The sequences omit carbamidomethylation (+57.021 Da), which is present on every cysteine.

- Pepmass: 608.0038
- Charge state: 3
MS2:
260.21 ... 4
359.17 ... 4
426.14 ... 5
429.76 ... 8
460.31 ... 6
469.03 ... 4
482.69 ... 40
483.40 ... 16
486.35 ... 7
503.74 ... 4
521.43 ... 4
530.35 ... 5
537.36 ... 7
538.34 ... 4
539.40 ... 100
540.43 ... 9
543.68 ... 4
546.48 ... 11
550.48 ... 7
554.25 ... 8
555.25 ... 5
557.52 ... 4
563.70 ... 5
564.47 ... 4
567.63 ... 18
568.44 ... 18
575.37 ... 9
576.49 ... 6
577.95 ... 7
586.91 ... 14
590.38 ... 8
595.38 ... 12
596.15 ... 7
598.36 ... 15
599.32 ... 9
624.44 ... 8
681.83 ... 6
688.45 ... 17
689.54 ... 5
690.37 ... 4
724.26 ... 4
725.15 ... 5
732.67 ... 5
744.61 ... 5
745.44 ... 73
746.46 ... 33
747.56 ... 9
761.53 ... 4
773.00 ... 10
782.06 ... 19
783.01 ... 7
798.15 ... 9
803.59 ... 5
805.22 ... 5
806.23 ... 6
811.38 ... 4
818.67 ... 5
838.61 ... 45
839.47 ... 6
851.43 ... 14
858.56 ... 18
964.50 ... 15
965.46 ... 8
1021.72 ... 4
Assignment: VHDADAEILLGLDTVIK
Confidence in the match: 0.99
Modified residues: none | Elemental formula: C81H136N20O27 | Intensity explained: 63% | Bond coverage: 8 of 16 | Measured neutral mass: 1820.990 Da
Explained peaks: 539.40 = b10++, 745.44 = y7, 838.61 = b16++, 482.69 = b9++, 746.46 = y7 isotope, 782.06 = b15++, 858.56 = y8, 567.63 = b11++, 688.45 = y6, 598.36 = y11-H2O++, 964.50 = b9, 851.43 = b8, 773.00 = b15-H2O++, 575.37 = y5, 965.46 = b9 isotope, 429.76 = y8++, 624.44 = b12++, 486.35 = y9++, 460.31 = y4, 681.83 = b13++, 689.54 = y6 isotope, 260.21 = y2

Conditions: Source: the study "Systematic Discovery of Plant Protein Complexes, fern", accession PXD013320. Material from Ceratopteris richardii was analysed. The protein sample was treated with trypsin for digestion. The instrument in this experiment was Orbitrap Fusion. Fragment masses are of low resolution, good to about 0.5 m/z.